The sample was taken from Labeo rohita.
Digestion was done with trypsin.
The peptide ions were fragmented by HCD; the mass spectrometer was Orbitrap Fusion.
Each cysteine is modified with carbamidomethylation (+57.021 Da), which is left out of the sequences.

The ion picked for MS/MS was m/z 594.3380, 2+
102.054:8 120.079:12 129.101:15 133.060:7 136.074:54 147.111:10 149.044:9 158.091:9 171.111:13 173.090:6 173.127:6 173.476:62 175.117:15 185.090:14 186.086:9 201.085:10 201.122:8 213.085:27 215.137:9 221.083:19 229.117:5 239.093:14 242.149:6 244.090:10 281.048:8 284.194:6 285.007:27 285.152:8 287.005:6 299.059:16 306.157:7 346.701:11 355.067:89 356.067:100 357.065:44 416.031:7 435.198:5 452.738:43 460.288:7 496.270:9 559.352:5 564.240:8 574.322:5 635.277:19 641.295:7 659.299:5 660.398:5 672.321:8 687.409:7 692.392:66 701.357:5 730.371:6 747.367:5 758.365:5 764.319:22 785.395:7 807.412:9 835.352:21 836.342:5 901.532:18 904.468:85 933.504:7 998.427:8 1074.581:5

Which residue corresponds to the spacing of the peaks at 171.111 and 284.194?
Difference 113.083, in line with leucine or isoleucine (L/I) (residue mass 113.084).

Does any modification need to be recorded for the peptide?
No, none to report.

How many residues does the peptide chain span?
Residues: 11.

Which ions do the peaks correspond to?
147.111 = y1 +K, 346.701 = y6(2+), 807.412 = y7 +D, 904.468 = y8 +P, 452.738 = y8(2+), 1074.581 = y10 +GI, 171.111 = b2 +LG, 284.194 = b3 +I, 496.270 = b5 +PD, 692.392 = b7 +PV, 129.101 = y1-H2O, 659.299 = internal-PDPVSY, 136.074 = imm. Y

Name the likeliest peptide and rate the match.
LGIPDPVSYVK (firm, 99%)

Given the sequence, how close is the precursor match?
The error is +1.4 ppm relative to the theoretical m/z of 594.3372.